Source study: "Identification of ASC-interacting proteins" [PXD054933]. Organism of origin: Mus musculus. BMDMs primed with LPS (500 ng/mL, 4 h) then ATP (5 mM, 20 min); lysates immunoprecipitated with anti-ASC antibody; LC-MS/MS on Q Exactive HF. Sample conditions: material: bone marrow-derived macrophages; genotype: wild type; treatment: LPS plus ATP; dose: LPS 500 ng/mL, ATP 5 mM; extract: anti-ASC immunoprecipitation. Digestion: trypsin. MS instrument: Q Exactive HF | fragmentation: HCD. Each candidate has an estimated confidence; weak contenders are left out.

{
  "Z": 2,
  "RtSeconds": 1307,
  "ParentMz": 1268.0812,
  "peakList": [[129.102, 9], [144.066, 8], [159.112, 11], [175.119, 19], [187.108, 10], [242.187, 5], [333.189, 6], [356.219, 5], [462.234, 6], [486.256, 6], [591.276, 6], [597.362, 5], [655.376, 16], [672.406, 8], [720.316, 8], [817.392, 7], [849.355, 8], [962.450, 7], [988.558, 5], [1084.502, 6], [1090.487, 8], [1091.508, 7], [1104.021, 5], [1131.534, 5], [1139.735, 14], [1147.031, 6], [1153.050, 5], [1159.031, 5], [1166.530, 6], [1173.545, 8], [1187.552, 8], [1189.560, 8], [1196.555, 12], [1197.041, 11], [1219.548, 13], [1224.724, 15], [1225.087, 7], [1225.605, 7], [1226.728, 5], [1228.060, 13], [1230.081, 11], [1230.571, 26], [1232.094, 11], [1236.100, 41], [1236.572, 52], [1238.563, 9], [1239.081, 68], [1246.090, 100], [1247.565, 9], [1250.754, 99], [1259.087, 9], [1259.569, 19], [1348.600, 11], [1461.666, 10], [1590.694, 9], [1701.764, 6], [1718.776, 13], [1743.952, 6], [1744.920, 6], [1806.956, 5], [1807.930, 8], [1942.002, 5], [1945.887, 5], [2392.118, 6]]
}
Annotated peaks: y1 = 175.119 | y3 = 333.189 | y4 = 462.234 | y5 = 591.276 | y6 = 720.316 | y7 = 849.355 | y8 = 962.450 | y9 = 1090.487 | y10 = 1219.548 | y11 = 1348.600 | y12 = 1461.666 | y13 = 1590.694 | y14 = 1718.776 | y16 = 1945.887 | b6 = 817.392 | b9 = 1187.552 | y14-NH3 = 1701.764 | y19-NH3++ = 1166.530 | a1 = 159.112 | precursor-H2O++ = 1259.087 | precursor-NH3++ = 1259.569
Putative peptide: K(+58.01)M(+15.99)QQNIQELEEQLEEEESAR, probability 70%
Precursor neutral mass: 2534.148 Da